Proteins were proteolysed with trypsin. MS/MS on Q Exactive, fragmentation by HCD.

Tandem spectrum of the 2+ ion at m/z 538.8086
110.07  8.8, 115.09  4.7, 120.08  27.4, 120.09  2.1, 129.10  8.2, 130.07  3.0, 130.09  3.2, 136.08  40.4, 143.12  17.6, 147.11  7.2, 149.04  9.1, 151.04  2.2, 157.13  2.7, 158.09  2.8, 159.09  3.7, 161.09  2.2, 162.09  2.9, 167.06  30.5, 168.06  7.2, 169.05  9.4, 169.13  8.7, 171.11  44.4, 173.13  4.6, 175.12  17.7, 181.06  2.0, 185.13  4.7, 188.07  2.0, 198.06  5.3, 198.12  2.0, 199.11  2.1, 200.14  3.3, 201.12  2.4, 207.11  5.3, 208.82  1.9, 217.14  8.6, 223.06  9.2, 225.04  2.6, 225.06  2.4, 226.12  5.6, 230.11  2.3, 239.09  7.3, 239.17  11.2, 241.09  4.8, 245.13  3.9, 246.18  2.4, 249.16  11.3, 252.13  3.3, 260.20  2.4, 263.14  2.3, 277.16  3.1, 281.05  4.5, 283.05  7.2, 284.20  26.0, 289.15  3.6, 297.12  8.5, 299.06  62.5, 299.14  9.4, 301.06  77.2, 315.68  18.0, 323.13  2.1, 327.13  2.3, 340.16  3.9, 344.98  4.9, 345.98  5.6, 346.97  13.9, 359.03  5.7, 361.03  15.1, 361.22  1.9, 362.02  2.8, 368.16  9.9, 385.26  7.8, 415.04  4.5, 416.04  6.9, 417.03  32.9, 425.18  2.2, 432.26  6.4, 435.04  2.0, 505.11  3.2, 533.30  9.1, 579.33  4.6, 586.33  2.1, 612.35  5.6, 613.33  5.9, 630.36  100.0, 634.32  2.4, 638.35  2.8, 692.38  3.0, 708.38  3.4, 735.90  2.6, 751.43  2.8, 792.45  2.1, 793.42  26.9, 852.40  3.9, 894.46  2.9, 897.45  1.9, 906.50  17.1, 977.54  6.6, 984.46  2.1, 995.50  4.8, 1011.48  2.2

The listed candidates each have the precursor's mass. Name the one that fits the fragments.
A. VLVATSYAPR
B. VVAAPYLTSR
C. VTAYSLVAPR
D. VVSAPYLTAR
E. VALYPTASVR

E, peptide VALYPTASVR. Ion matches (b and y): 2 for A, 2 for B, 3 for C, 2 for D and 11 for E.

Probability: 0.99
Explained peaks: 136.08 [imm Y], 143.12 [a2], 158.09 [y1-17], 171.11 [b2], 175.12 [y1], 284.20 [b3], 315.68 [y6^2], 361.22 [y3], 432.26 [y4], 533.30 [y5], 612.35 [y6-18], 613.33 [y6-17], 630.36 [y6], 793.42 [y7], 906.50 [y8], 977.54 [y9]